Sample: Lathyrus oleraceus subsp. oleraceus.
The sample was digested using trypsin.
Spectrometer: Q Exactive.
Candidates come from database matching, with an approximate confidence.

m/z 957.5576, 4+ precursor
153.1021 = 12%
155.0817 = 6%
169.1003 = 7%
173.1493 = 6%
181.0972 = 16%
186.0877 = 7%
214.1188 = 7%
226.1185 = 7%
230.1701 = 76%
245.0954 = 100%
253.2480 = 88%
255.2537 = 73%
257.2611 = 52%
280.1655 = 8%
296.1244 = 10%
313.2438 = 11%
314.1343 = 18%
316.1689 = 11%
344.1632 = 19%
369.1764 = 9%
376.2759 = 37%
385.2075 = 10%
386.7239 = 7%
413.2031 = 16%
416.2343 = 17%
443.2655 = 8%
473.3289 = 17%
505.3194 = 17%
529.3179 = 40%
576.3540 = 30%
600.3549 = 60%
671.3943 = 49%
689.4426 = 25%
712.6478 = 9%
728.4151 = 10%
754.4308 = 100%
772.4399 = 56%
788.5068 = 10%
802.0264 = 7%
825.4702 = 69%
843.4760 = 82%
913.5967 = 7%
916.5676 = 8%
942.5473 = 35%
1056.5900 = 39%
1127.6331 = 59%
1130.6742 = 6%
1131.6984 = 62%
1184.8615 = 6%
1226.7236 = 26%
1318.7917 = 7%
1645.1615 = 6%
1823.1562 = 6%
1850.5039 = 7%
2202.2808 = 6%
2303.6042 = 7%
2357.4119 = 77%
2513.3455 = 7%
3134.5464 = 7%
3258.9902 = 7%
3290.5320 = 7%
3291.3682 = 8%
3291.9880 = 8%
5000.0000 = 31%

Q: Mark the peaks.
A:
y1 +K(+229.16) 376.2759
y2 +E 505.3194
y3 +A 576.3540
y4 +L 689.4426
y5 +V 788.5068
y8 +PFV 1131.6984
y12++ 916.5676
y16++ 1130.6742
y17 +P 2357.4119
b2 +(+229.16)-GE 416.2343
b3 +L 529.3179
b4 +A 600.3549
b5 +A 671.3943
b6 +T 772.4399
b7 +A 843.4760
b8 +V 942.5473
b9 +N 1056.5900
b10 +A 1127.6331
y3-NH3++ 280.1655
b6-H2O 754.4308
b7-H2O 825.4702
int. NA 186.0877
int. VN 214.1188
int. PM(+15.99) 245.0954
int. PSE-H2O 296.1244
int. PSE 314.1343
int. PM(+15.99)V 344.1632
int. ELAA 385.2075
int. VPSE 413.2031
int. PFVV 443.2655
intact tag 230.1701

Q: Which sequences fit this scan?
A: (+229.16)-GELAATAVNAPM(+15.99)VPSEVLTELK(+229.16)PFVVLAEK(+229.16) (0.99)

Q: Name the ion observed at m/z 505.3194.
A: m/z 505.3194, ion y2, the last 2 residues (EK), charge 1+.

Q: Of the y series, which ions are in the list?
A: y1, y2, y3, y4, y5, y8, y12, y16 and y17.

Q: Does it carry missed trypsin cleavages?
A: Zero.

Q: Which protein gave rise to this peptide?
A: D-3-phosphoglycerate dehydrogenase (KIW84_065891, A0A9D4WGM7, Pisum sativum), residues 354 to 383.